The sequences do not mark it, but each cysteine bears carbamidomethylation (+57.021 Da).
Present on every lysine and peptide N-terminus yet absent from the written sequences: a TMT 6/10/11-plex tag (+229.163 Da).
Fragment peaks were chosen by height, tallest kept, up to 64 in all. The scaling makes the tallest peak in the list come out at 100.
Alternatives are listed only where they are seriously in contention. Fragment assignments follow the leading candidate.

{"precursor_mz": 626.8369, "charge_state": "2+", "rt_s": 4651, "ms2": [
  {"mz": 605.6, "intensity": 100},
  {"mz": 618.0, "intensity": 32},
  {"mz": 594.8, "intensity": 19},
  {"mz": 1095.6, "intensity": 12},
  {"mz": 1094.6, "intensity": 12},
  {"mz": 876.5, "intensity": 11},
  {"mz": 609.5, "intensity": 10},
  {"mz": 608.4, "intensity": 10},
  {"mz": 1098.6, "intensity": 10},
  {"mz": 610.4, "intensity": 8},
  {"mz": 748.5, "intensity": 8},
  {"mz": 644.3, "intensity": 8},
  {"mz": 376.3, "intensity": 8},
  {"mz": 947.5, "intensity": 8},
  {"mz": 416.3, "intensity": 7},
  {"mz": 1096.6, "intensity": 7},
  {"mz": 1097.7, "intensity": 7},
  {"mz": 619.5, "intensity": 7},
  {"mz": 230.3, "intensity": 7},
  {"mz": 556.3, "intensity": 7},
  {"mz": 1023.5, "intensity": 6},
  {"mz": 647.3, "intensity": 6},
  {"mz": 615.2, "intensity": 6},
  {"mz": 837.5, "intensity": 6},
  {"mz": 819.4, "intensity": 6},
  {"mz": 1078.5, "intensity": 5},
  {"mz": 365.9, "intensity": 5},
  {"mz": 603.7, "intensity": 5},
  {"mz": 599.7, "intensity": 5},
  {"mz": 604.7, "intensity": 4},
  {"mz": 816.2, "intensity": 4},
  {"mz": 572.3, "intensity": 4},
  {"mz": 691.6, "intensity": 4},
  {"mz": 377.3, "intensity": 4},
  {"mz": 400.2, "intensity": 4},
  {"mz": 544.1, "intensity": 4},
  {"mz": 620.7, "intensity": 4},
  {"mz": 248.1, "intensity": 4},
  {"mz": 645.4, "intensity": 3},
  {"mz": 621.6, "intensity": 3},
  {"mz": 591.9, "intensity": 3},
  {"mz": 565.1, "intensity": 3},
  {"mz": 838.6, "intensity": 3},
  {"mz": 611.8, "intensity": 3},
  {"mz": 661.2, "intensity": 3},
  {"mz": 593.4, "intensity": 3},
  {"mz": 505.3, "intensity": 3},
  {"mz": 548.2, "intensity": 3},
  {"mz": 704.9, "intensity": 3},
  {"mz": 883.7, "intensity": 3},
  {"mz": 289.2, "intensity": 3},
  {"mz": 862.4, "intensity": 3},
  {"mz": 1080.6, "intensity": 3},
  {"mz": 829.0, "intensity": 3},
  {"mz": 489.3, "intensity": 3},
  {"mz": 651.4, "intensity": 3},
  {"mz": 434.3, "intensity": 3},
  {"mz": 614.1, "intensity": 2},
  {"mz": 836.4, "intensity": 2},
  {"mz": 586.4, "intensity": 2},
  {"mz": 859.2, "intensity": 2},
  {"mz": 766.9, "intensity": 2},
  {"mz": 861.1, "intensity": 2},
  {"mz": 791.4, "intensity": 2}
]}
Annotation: y(2)-NH3 at 289.2 | y(4) at 505.3 | b(3) at 548.2 | prec-H2O++ at 618.0 | b(4) at 647.3 | b(5) at 748.5 | y(8) at 876.5 | b(7) at 947.5 | b(8) at 1078.5
First choice: FGNVTAQMR
Confidence: confident
Modifications: only the fixed ones | Molecular formula: C51[13C]4H90N15[15N]O15S | Precursor mass error: -0.3 ppm | Species: Paratrimastix pyriformis | Residues the ladder does not order: G2-N3, A6-Q7

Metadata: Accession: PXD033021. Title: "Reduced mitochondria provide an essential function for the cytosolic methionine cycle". Organism: Paratrimastix pyriformis. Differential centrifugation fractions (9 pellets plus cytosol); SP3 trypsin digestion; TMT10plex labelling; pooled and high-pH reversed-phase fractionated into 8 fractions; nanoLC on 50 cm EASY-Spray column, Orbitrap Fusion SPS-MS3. Sample conditions: material: cells; tmt channels: differential centrifugation subcellular fractions (LOPIT). The enzyme used for digestion was trypsin. Spectra from Orbitrap Fusion, fragmentation method CID. Fragment m/z values are accurate only to about 0.5.